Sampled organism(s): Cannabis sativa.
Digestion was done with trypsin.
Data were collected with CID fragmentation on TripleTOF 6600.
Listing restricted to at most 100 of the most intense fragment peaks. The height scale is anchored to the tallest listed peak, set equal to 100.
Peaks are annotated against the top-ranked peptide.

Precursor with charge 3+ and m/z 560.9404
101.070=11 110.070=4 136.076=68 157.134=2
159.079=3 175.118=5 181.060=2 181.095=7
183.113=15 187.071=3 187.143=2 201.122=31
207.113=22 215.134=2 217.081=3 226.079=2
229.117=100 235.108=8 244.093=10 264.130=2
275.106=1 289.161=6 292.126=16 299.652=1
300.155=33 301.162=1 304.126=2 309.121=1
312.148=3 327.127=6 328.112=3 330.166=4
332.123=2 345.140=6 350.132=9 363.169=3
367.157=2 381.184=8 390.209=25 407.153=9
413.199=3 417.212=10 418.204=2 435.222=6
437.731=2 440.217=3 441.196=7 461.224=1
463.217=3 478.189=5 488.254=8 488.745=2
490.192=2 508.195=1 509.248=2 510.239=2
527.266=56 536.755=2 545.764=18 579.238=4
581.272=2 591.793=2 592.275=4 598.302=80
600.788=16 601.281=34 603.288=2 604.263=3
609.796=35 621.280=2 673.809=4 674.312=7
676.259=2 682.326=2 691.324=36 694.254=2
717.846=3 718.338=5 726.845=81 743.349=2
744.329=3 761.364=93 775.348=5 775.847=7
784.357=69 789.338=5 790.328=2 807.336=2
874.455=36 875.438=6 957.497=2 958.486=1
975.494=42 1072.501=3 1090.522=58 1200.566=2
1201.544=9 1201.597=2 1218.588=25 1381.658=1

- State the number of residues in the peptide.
  14 amino acid residues.

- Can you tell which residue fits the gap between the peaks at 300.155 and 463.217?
  A gap of 163.062 fits tyrosine (Y), residue mass 163.063.

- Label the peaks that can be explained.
  - 101.070: imm(Q)
- 110.070: imm(H)
- 136.076: imm(Y)
- 175.118: y1
- 187.071: internal DA
- 201.122: a2
- 207.113: internal AY-CO
- 217.081: internal DT
- 229.117: b2
- 235.108: internal AY
- 244.093: internal QD
- 289.161: y2
- 292.126: internal YQ
- 299.652: y5++
- 300.155: b3
- 327.127: internal QDT-H2O
- 330.166: internal DTL
- 345.140: internal QDT
- 350.132: internal DAY
- 381.184: y6++
- 390.209: y3
- 407.153: internal YQD
- 435.222: a4
- 437.731: y7++
- 463.217: b4
- 478.189: internal DAYQ
- 488.254: y8++
- 509.248: y4-H2O
- 510.239: y4-NH3
- 527.266: y4
- 536.755: y9-H2O++
- 545.764: y9++
- 581.272: y5-NH3
- 598.302: y5
- 600.788: y10-H2O++
- 601.281: y10-NH3++
- 609.796: y10++
- 682.326: y11-H2O++
- 691.324: y11++
- 717.846: y12-H2O++
- 718.338: y12-NH3++
- 726.845: y12++
- 743.349: y6-H2O
- 744.329: y6-NH3
- 761.364: y6
- 775.348: y13-H2O++
- 775.847: y13-NH3++
- 784.357: y13++
- 789.338: b7-H2O
- 790.328: b7-NH3
- 874.455: y7
- 957.497: y8-H2O
- 958.486: y8-NH3
- 975.494: y8
- 1072.501: y9-H2O
- 1090.522: y9
- 1200.566: y10-H2O
- 1201.544: y10-NH3
- 1218.588: y10
- 1381.658: y11

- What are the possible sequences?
    IDAYQDTLYAHTNR	99%

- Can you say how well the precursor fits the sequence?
  Error in ppm: +5.4 (calculated m/z 560.9374).

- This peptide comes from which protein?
  Pectinesterase (F8388_027176, A0A7J6FP55), residues 368 to 381 (shared; other genes: 1).